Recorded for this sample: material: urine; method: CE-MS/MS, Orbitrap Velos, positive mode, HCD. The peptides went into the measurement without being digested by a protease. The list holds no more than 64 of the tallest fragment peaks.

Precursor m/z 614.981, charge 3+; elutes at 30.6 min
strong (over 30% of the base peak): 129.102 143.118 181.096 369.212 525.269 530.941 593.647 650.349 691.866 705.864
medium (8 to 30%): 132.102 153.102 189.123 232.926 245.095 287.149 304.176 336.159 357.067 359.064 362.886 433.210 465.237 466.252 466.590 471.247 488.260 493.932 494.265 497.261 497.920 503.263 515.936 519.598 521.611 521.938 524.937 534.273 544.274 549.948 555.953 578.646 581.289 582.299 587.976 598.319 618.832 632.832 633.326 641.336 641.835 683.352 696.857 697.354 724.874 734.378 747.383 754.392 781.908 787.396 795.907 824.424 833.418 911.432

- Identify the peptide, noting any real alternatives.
  FRYNSKDRKSQPM(ox)GL
Estimated confidence: confident

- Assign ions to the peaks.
    132.102 y1
  189.123 y2
  287.149 b2-NH3
  304.176 b2
  336.159 y3
  369.212 y4-CH4SO
  433.210 y4
  525.269 b8-H2O++
  534.273 b8++
  593.647 p-CH4SO+++
  598.319 b9++
  632.832 b10-H2O++
  633.326 b10-NH3++
  641.835 b10++
  696.857 b11-H2O++
  697.354 b11-NH3++
  705.864 b11++
  754.392 b12++
  911.432 b7

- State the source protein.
  Zinc-alpha-2-glycoprotein (AZGP1, P25311), residues 59 to 73.

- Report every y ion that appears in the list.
  y1, y2, y3 and y4.

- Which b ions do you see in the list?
  b2, b7, b8, b9, b10, b11 and b12.